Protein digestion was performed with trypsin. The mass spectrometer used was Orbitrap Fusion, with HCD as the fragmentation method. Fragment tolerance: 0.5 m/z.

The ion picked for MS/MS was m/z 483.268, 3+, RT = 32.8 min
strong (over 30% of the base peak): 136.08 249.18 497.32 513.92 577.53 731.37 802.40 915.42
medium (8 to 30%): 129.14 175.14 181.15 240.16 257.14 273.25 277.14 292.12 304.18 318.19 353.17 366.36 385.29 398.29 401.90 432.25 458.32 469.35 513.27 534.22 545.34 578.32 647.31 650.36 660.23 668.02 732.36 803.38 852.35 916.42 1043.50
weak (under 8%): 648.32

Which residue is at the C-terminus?
R, that is, arginine.

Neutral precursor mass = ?
With 1.00728 as the proton mass, (m/z − 1.00728) × 3 = 1446.782 Da.

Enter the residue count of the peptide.
A total of 12 residues.

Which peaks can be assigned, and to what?
y1 +R	175.14
y2 +E	304.18
y3 +K	432.25
y4 +L	545.34
y4 2+	273.25
y5 +D	660.23
y6 +A	731.37
y6 2+	366.36
y7 +A	802.40
y7 2+	401.90
y8 +L	915.42
y8 2+	458.32
y9 +Q	1043.50
y11 2+ +YQ	668.02
b2 +LY	277.14
y9-H2O 2+	513.27
y10-H2O 2+	577.53
a2	249.18
Imm-Y	136.08
y6 isotope	732.36
y7 isotope	803.38
y8 isotope	916.42

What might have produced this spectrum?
{"LYQQLAADLKER": "99%"}